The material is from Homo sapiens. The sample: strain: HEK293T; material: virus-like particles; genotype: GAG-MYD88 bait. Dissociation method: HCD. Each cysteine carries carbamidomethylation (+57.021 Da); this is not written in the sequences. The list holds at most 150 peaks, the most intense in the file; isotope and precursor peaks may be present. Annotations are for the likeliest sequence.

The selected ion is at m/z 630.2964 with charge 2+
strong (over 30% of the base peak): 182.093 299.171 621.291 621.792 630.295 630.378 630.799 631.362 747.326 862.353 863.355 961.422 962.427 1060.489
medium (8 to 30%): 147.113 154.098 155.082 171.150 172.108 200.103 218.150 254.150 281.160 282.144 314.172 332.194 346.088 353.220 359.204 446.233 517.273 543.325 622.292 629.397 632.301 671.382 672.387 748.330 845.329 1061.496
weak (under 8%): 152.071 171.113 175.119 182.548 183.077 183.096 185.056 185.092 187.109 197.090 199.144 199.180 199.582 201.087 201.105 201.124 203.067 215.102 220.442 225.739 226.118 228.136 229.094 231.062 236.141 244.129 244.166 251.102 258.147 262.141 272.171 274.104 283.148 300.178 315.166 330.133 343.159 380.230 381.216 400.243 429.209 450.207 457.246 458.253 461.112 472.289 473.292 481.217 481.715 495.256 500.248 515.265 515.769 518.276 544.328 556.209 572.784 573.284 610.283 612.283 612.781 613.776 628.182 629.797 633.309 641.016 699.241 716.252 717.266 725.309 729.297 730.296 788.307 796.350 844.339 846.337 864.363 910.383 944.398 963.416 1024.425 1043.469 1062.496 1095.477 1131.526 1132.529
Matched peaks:
y1+: 147.113
y2+: 218.150
y3+: 332.194
y4+: 446.233
y5+: 517.273
y6+: 632.301
y7+: 747.326
y8+: 862.353
y9+: 961.422
y9++: 481.217
y10+: 1060.489
y11+: 1131.526
b2+: 200.103
b3+: 299.171
y2-NH3+: 201.124
y3-NH3+: 315.166
y4-NH3+: 429.209
y5-NH3+: 500.248
y7-NH3+: 730.296
y8-H2O+: 844.339
y8-NH3+: 845.329
y9-NH3+: 944.398
y10-NH3+: 1043.469
b2-H2O+: 182.093
b2-NH3+: 183.077
b3-H2O+: 281.160
b3-NH3+: 282.144
b4-H2O+: 380.230
b4-NH3+: 381.216
b5-H2O+: 495.256
b6-H2O+: 610.283
b7-H2O+: 725.309
b8-H2O+: 796.350
b9-H2O+: 910.383
b10-H2O+: 1024.425
b11-H2O+: 1095.477
a2+: 172.108
precursor-H2O++: 621.291
precursor++: 630.295
internal AV: 171.113
internal VV-CO: 171.150
internal VD-CO: 187.109
internal VV: 199.144
internal DD-CO: 203.067
internal VD: 215.102
internal NN: 229.094
internal DD: 231.062
internal VVD: 314.172
internal DDD: 346.088
b2-H2O+ isotope: 183.096
b2+ isotope: 201.105
b3-NH3+ isotope: 283.148
b3+ isotope: 300.178
y9++ isotope: 481.715
y5+ isotope: 518.276
precursor-H2O++ isotope: 621.792
precursor-H2O++ 2nd isotope: 622.292
precursor++ isotope: 630.799
y6+ isotope: 633.309
y7+ isotope: 748.330
y8-NH3+ isotope: 846.337
y8+ isotope: 863.355
y8+ 2nd isotope: 864.363
y9+ isotope: 962.427
y10+ isotope: 1061.496
y10+ 2nd isotope: 1062.496
y11+ isotope: 1132.529
Proposed sequence: QAVVDDDANNAK (prob. 99%)
PTMs: none
Elemental formula: C50H82N16O22
Calculated mass: 1258.5790 Da
Precursor error: -0.6 ppm
Share of listed intensity explained: 74%
Protein's organism: Homo sapiens
Neutral mass: 1258.578 Da
Order not shown by the fragments: none